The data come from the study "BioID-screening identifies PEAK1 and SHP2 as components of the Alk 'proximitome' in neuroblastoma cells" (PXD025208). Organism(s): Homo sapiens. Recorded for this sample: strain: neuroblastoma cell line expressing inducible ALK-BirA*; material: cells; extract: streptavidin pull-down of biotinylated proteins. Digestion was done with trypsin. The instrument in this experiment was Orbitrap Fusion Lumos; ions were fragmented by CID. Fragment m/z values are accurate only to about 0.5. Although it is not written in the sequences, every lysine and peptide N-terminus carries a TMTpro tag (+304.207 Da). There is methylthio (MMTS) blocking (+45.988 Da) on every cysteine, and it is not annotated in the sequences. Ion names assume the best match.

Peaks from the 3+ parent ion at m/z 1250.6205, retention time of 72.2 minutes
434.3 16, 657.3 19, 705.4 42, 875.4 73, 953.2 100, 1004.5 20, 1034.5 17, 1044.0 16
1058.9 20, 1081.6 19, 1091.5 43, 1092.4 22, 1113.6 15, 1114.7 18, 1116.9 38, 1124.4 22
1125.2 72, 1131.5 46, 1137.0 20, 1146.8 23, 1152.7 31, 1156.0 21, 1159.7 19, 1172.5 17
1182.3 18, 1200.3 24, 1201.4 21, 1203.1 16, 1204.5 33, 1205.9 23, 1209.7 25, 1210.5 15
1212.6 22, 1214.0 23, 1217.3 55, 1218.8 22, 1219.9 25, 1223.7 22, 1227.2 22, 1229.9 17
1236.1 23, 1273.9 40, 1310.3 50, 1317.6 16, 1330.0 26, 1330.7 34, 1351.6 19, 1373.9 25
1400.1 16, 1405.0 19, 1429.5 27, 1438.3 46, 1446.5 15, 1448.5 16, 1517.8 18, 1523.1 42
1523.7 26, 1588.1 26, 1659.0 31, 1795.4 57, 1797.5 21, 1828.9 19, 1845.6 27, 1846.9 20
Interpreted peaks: 434.3 -> b(1), 705.4 -> b(4), 875.4 -> y(7), 953.2 -> b(12)^2+, 1004.5 -> y(8), 1058.9 -> y(25)^3+, 1081.6 -> b(14)^2+, 1091.5 -> y(9), 1092.4 -> y(9) isotope, 1113.6 -> b(8)-18, 1116.9 -> b(15)^2+, 1131.5 -> b(8), 1152.7 -> b(16)^2+, 1204.5 -> y(10), 1217.3 -> b(17)^2+, 1273.9 -> b(18)^2+, 1310.3 -> y(20)^2+, 1317.6 -> y(11), 1373.9 -> b(20)^2+, 1429.5 -> b(21)-18^2+, 1438.3 -> b(21)^2+, 1517.8 -> y(13), 1523.1 -> y(24)^2+, 1588.1 -> y(25)^2+, 1659.0 -> y(27)^2+
Best candidate: EAAEPLSEPKEDQEAAELLSEPEEESER, probability 90%
Molecular formula: C146[13C]14H255N35[15N]4O63
Monoisotopic mass: 3748.8300 Da
Mass error: +2.6 ppm
Share of listed intensity explained: 50%
Cleavages seen: 13 of 27
Taxon: Homo sapiens
Order not shown by the fragments: P5-E8, P9-D12, Q13-E14, P22-R28